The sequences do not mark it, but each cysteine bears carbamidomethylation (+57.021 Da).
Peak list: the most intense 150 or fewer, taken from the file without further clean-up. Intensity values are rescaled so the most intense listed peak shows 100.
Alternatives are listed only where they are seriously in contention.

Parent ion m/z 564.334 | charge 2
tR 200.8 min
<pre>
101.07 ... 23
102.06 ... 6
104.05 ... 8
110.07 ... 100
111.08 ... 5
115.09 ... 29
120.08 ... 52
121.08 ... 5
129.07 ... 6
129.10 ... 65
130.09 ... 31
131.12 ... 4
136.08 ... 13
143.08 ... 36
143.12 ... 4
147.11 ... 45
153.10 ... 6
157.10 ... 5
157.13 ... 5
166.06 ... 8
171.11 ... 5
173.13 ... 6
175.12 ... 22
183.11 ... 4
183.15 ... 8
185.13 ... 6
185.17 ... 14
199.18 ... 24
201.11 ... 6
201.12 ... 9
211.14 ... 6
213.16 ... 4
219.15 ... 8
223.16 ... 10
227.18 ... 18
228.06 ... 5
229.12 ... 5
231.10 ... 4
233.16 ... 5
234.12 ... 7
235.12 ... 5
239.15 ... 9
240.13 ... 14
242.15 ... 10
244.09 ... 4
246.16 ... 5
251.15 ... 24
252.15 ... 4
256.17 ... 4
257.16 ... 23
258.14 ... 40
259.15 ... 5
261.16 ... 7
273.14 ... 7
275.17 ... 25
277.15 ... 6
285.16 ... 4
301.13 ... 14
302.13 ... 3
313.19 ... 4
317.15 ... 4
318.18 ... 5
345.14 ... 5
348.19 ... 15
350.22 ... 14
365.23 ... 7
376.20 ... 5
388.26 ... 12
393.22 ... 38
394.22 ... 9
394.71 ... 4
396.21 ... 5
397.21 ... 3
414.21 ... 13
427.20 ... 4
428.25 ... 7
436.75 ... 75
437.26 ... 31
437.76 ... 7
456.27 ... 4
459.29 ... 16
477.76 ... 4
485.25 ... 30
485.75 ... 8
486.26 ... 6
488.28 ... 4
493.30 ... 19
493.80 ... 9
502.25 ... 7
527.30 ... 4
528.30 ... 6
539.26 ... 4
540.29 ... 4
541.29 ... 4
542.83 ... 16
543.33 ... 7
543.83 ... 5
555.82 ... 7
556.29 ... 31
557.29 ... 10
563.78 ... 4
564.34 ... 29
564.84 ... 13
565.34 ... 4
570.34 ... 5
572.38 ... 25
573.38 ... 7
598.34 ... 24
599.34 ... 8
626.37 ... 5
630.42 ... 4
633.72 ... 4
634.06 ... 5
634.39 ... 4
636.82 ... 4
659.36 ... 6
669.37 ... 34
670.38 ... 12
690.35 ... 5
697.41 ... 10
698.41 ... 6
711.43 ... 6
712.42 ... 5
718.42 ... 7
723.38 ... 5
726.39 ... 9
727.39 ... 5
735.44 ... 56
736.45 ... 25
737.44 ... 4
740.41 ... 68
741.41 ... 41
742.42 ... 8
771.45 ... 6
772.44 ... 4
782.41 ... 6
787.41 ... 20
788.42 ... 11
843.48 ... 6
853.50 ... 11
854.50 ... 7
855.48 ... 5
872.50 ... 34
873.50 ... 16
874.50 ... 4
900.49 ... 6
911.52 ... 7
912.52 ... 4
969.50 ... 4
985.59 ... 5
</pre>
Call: [Carbamyl]-VLHYLAIQK
Estimated probability: 99%
Modifications: carbamylation on the N-terminus
Intensity explained: 67%
Backbone bonds with an ion: 8 of 8
Protein: Rab3 GTPase-activating protein catalytic subunit (RAB3GAP1, Q15042)
Residues: 764-772
Organism: Homo sapiens
Stretches of unproven order: none
Assigned peaks: 101.07 is imm. Q, 110.07 is imm. H, 111.08 is imm. H M+1, 115.09 is a(1), 129.10 is y(1)-H2O, 130.09 is y(1)-NH3, 136.08 is imm. Y, 143.08 is b(1), 147.11 is y(1), 157.13 is internal LA-CO, 185.13 is internal LA, 223.16 is internal LH-CO, 242.15 is internal IQ, 251.15 is internal LH, 252.15 is internal LH M+1, 256.17 is b(2), 257.16 is y(2)-H2O, 258.14 is y(2)-NH3, 259.15 is y(2)-NH3 M+1, 273.14 is internal HY-CO, 275.17 is y(2), 277.15 is internal YL, 301.13 is internal HY, 302.13 is internal HY M+1, 313.19 is internal AIQ, 348.19 is internal YLA, 365.23 is a(3), 388.26 is y(3), 393.22 is b(3), 414.21 is internal LHY, 436.75 is y(7) 2+, 437.26 is y(7) 2+ M+1, 437.76 is y(7) 2+ M+2, 459.29 is y(4), 485.25 is internal HYLA, 486.26 is internal HYLA M+1, 493.30 is y(8) 2+, 493.80 is y(8) 2+ M+1, 527.30 is internal LHYL, 528.30 is a(4), 555.82 is precursor-NH3 2+, 556.29 is b(4), 557.29 is b(4) M+1, 564.34 is precursor 2+, 564.84 is precursor 2+ M+1, 565.34 is precursor 2+ M+2, 572.38 is y(5), 573.38 is y(5) M+1, 669.37 is b(5), 670.38 is b(5) M+1, 712.42 is a(6), 718.42 is y(6)-NH3, 735.44 is y(6), 736.45 is y(6) M+1, 740.41 is b(6), 741.41 is b(6) M+1, 742.42 is b(6) M+2, 853.50 is b(7), 854.50 is b(7) M+1, 855.48 is y(7)-NH3, 872.50 is y(7), 873.50 is y(7) M+1, 874.50 is y(7) M+2, 985.59 is y(8)

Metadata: The sample analysed here came from Homo sapiens. Recorded for this sample: material: cell line; strain: SNU119. Protein cleavage by trypsin. The peptide ions were fragmented by HCD.